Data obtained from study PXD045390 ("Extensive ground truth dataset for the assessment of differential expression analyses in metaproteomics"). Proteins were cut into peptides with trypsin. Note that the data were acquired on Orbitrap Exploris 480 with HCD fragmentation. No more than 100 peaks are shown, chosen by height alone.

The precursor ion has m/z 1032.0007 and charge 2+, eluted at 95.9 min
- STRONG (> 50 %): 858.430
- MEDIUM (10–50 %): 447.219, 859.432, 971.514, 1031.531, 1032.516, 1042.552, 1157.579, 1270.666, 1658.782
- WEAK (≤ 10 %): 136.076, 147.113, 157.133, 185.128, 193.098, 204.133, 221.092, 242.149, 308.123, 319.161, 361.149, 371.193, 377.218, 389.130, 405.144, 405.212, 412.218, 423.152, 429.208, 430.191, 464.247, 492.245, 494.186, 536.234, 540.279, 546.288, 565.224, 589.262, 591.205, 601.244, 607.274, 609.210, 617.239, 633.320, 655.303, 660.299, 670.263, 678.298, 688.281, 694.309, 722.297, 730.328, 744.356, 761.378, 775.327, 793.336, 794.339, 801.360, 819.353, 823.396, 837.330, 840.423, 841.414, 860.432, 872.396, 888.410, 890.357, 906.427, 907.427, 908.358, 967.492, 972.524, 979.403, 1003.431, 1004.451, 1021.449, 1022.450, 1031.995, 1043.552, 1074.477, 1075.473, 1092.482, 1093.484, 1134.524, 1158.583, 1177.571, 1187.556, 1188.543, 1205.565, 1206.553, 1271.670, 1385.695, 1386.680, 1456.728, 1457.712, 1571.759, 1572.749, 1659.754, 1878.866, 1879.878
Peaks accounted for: 147.11 [y1 +K], 204.13 [y2 +G], 319.16 [y3 +D], 447.22 [y4 +Q], 546.29 [y5 +V], 633.32 [y6 +S], 761.38 [y7 +Q], 858.43 [y8 +P], 971.51 [y9 +L], 1042.55 [y10 +A], 1157.58 [y11 +D], 1270.67 [y12 +L], 1385.70 [y13 +D], 1456.73 [y14 +A], 1571.76 [y15 +D], 1658.78 [y16 +S], 1878.87 [y18 +GY], 185.13 [b2 +AI], 242.15 [b3 +G], 405.21 [b4 +Y], 492.25 [b5 +S], 607.27 [b6 +D], 793.34 [b8 +AD], 906.43 [b9 +L], 1021.45 [b10 +D], 1092.48 [b11 +A], 1205.57 [b12 +L], 429.21 [y4-H2O], 430.19 [y4-NH3], 744.36 [y7-NH3], 840.42 [y8-H2O], 589.26 [b6-H2O], 660.30 [b7-H2O], 775.33 [b8-H2O], 888.41 [b9-H2O], 1003.43 [b10-H2O], 1074.48 [b11-H2O], 1187.56 [b12-H2O], 157.13 [a2], 377.22 [a4], 464.25 [a5], 1177.57 [a12], 1032.00 [prec++], 193.10 [int. GY-CO], 221.09 [int. GY], 308.12 [int. GYS], 389.13 [int. SDAD], 412.22 [int. PQSV], 423.15 [int. GYSD], 540.28 [int. PQSVQ], 655.30 [int. PQSVQD], 136.08 [imm. Y], 794.34 [b8 isotope], 859.43 [y8 isotope], 860.43 [y8 2nd isotope], 907.43 [b9 isotope], 972.52 [y9 isotope], 1022.45 [b10 isotope], 1043.55 [y10 isotope], 1075.47 [b11-H2O isotope], 1093.48 [b11 isotope], 1158.58 [y11 isotope], 1271.67 [y12 isotope], 1572.75 [y15 isotope], 1879.88 [y18 isotope]
Candidates:
1) AIGYSDADLDALPQSVQDGK (0.99)
Modified residues: none
Calculated monoisotopic mass: 2061.9855 Da
Precursor mass error: +0.7 ppm
Share of listed intensity explained: 80%
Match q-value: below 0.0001
Precursor neutral mass: 2061.987 Da
Residues whose order the peaks leave open: A1-I2